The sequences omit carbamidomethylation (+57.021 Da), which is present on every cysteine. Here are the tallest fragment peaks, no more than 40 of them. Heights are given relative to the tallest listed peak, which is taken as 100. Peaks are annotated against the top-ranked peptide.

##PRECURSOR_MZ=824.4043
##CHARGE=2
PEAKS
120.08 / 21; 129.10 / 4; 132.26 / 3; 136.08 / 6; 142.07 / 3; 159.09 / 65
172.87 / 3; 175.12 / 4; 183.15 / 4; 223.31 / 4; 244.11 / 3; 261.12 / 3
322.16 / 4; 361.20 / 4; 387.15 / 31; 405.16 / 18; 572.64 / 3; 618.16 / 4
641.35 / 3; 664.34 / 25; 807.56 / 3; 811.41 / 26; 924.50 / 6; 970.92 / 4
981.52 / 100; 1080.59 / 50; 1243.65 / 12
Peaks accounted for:
m/z 175.12: y1 +R
m/z 664.34: y6
m/z 811.41: y7 +F
m/z 924.50: y8 +L
m/z 981.52: y9 +G
m/z 1080.59: y10 +V
m/z 1243.65: y11 +Y
m/z 405.16: b3 +MSW
m/z 387.15: b3-H2O
m/z 120.08: Imm-F
m/z 136.08: Imm-Y
m/z 159.09: Imm-W
Suggested sequence: MSWYVGLFGTMLSR [0.99]
Mods: none
Formula: C76H114N18O19S2
Calculated monoisotopic mass: 1646.7949 Da
Error: -0.5 ppm
Bonds covered: 7 of 13
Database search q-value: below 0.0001
Protein: Putative FeS cluster assembly protein sufD (sufD, A0A060HQN8)
Protein's organism: Nitrososphaera viennensis
Neutral mass: 1646.794 Da

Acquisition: Organism of origin: Nitrososphaera viennensis EN76. The study examines how the soil ammonia-oxidizing archaeon Nitrososphaera viennensis responds to copper limitation induced by the chelator TETA. Transcriptomics compared copper-limited and copper-replete cultures. Proteomics covered only two copper-limited cultures harvested on day 13, with no control proteomes. Peptides were produced with trypsin as the protease. These spectra were measured on Q Exactive Plus. Peaks come from MaxQuant's processed lists, in which most multiply charged fragments are given as 1+.